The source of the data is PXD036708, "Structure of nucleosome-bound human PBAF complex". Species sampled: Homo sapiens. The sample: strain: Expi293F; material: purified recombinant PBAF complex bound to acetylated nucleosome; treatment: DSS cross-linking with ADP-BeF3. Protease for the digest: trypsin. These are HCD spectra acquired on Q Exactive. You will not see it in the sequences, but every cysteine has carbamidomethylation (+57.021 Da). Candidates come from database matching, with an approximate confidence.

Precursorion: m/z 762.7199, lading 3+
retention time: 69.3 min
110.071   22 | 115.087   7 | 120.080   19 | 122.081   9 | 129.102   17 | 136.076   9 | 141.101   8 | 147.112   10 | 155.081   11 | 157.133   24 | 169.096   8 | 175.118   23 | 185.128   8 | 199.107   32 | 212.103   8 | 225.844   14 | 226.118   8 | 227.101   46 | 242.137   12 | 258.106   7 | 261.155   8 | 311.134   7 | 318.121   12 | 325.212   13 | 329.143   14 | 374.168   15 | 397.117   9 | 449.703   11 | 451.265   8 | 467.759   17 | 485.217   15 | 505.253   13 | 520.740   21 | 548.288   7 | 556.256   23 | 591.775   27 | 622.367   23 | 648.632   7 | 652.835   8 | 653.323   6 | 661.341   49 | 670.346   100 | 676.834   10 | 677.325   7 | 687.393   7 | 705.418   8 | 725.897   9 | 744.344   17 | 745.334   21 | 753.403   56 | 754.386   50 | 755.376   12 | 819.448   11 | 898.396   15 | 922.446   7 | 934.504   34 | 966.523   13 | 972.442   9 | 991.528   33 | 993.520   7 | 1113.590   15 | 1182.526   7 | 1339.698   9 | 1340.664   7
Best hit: APSGGAGASGGAGAAAALGPGGTPGPPVR
Confidence: 60%
Close rivals: something else 40%
Marked peaks: a2 = 141.101, b2 = 169.096, y1 = 175.118, y4-NH3 = 451.265, y10^2 = 467.759, y6 = 622.367, y9-H2O = 819.448, b13 = 898.396, y10 = 934.504, y11 = 991.528